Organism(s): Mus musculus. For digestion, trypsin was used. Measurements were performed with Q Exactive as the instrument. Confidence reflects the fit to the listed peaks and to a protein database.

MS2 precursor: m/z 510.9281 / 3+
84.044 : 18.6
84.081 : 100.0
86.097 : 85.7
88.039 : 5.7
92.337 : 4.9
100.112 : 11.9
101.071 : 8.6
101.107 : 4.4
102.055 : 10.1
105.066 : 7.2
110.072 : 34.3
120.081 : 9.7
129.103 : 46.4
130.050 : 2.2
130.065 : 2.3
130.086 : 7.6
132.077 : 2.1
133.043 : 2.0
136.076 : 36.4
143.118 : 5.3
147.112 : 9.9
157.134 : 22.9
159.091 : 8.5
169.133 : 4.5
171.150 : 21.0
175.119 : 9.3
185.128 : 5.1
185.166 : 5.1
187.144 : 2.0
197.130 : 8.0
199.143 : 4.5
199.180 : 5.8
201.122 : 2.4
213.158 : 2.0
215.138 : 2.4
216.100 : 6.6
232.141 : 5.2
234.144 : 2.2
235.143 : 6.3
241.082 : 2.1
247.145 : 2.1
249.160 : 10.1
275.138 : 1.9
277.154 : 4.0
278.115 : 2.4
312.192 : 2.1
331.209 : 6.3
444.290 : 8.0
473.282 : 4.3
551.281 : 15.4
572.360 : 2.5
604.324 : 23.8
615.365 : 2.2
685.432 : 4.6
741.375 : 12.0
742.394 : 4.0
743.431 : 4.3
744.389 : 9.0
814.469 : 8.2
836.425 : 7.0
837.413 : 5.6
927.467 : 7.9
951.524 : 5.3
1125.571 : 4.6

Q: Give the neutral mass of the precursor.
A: Using (m/z − 1.00728) × 3, the mass is 1529.762 Da.

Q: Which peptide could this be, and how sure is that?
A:
* KYNPTWHC[Carbamidomethyl]IVGR: firm, 99%

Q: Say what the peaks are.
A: {"175.119": "y(1)", "232.141": "y(2)", "331.209": "y(3)", "444.290": "y(4)", "604.324": "y(5)", "741.375": "y(6)", "927.467": "y(7)", "1125.571": "y(9)", "275.138": "b(2)-NH3", "101.107": "a(1)", "84.081": "imm K-NH3", "86.097": "imm L/I", "110.072": "imm H", "133.043": "imm C(cam)", "136.076": "imm Y", "159.091": "imm W"}

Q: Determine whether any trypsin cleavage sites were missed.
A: It contains 1, located after K1.

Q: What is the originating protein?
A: Dynein light chain 1, cytoplasmic (Dynll1, P63168), residues 49 to 60 (other genes whose proteins hold it: 2).

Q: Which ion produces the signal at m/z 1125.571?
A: mz=1125.571; ion=y(9); description=the last 9 residues (PTWHCIVGR), charge 1+

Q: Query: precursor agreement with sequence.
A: Error in ppm: +4.1 (calculated m/z 510.9260).